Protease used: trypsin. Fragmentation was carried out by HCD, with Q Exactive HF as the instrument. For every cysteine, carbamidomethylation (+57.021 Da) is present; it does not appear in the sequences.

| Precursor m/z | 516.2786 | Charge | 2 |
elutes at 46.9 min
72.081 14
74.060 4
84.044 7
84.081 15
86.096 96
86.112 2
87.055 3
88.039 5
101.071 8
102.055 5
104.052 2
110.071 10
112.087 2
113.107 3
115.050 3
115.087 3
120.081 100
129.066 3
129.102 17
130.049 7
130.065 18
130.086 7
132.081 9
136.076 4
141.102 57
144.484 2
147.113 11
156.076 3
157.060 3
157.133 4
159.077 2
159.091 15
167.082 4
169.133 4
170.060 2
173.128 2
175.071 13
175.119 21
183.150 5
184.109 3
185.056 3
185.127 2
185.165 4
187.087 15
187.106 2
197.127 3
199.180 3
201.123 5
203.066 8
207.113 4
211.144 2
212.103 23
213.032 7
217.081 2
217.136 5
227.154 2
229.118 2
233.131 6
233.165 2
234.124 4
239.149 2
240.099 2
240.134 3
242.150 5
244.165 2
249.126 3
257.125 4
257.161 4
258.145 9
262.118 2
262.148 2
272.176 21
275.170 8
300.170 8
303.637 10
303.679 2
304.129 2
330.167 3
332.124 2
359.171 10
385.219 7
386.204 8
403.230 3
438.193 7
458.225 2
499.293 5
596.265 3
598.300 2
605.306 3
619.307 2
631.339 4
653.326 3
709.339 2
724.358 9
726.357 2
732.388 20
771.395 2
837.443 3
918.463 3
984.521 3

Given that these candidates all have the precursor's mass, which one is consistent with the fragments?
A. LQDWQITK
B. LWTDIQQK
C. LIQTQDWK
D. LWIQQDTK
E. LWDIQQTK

Selected: B, LWTDIQQK. Totals of matched b and y ions: 3 for A, 7 for B, 2 for C, 5 for D and 4 for E.

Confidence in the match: 0.99
Peak identities: 147.11 [y1]; 275.17 [y2]; 403.23 [y3]; 631.34 [y5]; 732.39 [y6]; 918.46 [y7]; 300.17 [b2]; 129.10 [y1-H2O]; 130.09 [y1-NH3]; 257.16 [y2-H2O]; 258.15 [y2-NH3]; 385.22 [y3-H2O]; 386.20 [y3-NH3]; 499.29 [y4-NH3]; 272.18 [a2]; 330.17 [internal TDI]; 458.23 [internal TDIQ]; 74.06 [Imm-T]; 84.04 [Imm-Q-NH3]; 84.08 [Imm-K-NH3]; 86.10 [Imm-L/I]; 88.04 [Imm-D]; 101.07 [Imm-Q]; 159.09 [Imm-W]